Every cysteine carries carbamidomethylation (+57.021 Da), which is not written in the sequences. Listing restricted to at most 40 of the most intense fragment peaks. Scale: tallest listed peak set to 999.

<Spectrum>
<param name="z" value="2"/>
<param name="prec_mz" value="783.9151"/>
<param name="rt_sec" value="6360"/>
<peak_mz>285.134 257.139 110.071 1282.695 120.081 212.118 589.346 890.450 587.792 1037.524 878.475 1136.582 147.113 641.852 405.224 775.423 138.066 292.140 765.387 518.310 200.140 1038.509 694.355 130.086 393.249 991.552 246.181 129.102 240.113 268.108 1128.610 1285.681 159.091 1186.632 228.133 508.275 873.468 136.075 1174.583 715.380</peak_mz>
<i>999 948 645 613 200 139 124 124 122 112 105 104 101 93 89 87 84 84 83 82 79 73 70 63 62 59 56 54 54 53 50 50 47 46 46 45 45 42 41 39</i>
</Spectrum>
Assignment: HFPGHLLAWDFVK
Probability correct: 99%
Modifications: none
Calculated mass: 1565.8143 Da
Mass error: +0.8 ppm
Bond coverage: 11 of 12
Measured neutral mass: 1565.816 Da
Peak labels:
y1: 147.113
y2: 246.181
y3: 393.249
y4: 508.275
y5: 694.355
y6: 765.387
y7: 878.475
y8: 991.552
y9: 1128.610
y11: 1282.695
y11^2: 641.852
y12^2: 715.380
b2: 285.134
b8: 873.468
b10: 1174.583
b10^2: 587.792
y1-H2O: 129.102
y1-NH3: 130.086
a2: 257.139
int. PGH: 292.140
int. PGHL: 405.224
int. PGHLL: 518.310
int. PGHLLA: 589.346
H immonium: 110.071
F immonium: 120.081
W immonium: 159.091

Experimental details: Organism(s): Homo sapiens. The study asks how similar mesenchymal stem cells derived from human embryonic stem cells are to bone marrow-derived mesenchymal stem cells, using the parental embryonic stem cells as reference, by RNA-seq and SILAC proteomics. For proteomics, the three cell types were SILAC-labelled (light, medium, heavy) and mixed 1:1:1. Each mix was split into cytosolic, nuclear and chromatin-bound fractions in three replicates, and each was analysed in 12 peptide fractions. Subcellular fractionation (cytosol, nucleus, chromatin); SILAC light/medium/heavy mixed 1:1:1; methanol/chloroform precipitation; Lys-C/trypsin digestion; peptide fractionation into 12 fractions; EASY nLC-II C18 100 min gradient; Q Exactive top-10 HCD DDA. Recorded for this sample: material: cultured cells; method: SILAC triplex (light, medium, heavy), Q Exactive HCD DDA; mixed cell types: embryonic stem cells, embryonic stem cell-derived MSC, bone marrow-derived MSC; extract: cytosolic protein fraction; fraction: 7. The peptides come from proteins digested with trypsin. How were the ions fragmented? By HCD.